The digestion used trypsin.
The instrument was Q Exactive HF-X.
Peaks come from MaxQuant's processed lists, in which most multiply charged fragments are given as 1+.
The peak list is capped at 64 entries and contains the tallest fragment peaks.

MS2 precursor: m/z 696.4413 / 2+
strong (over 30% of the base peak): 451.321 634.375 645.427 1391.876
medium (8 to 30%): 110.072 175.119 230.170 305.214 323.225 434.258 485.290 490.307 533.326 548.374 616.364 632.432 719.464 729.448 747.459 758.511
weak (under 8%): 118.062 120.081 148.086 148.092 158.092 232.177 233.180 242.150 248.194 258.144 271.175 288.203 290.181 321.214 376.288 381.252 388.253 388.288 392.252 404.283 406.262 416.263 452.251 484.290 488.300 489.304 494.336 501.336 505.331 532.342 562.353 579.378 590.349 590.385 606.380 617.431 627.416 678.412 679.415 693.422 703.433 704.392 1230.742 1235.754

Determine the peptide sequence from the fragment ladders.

The precursor is at m/z 696.4413, its charge is 2+, and its neutral mass is 1390.868 Da.

y series, C-terminal end first, starting from the mass of water plus a proton (19.018):
y1 451.321: +432.303 = K(+304.21)
y2 548.374: +97.053 = P
y3 645.427: +97.053 = P
y4 758.511: +113.084 = L/I
MH+ exceeds the last y ion by 633.36, corresponding to a stretch of undetermined residues

b series | from N-terminus | start H+ (1.007):
b1 434.258: +433.251 = E with the terminal +304.21
b2 533.326: +99.068 = V
b3 634.375: +101.049 = T
b4 747.459: +113.084 = L/I
(MH+ - H2O) less the final b ion: 626.41 = a stretch of undetermined residues

Result: (tmtpro)-EVTIPPK(tmtpro), 1390.868 Da (calculated). The masses do not tell L from I, so that choice is not read from the ladders.

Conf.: confident, 99%
Peak labels:
645.43 y3
1391.88 prec
634.38 b3
451.32 y1
747.46 b4
548.37 y2
434.26 b1
533.33 b2
616.36 b3-H2O
305.21 intact tag
729.45 b4-H2O
719.46 a4
758.51 y4
406.26 a1
627.42 y3-H2O
505.33 a2
606.38 a3